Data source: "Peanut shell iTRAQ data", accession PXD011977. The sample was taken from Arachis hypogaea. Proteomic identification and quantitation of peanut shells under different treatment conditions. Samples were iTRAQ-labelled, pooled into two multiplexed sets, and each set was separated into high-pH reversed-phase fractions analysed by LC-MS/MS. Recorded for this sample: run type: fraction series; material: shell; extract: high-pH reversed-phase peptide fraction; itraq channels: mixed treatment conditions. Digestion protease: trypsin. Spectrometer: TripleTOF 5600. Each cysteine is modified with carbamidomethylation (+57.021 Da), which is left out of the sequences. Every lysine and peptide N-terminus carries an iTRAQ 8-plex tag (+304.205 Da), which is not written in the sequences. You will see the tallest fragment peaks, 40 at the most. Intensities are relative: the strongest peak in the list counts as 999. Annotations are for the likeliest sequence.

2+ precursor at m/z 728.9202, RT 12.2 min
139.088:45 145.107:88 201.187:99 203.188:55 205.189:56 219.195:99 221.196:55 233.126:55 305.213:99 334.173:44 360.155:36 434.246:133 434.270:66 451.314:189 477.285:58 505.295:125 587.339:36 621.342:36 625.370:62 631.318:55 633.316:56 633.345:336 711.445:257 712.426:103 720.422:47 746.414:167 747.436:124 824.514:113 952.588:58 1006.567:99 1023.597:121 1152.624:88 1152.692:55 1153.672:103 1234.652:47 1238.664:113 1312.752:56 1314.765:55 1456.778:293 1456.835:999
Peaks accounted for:
y1 451.314
y3 711.445
y4 824.514
y5 952.588
y6 1023.597
b2 505.295
b3 633.345
b6 1006.567
p-NH3²⁺ 720.422
whole tag 305.213
Hits:
* EAQIPYK, probability 0.95
Chemical formula: C53[13C]14H109N15[15N]2O18 | Monoisotopic mass: 1455.8547 Da | Matched intensity: 30% | Bond coverage: 5 of 6 | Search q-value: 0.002 | Observed mass: 1455.826 Da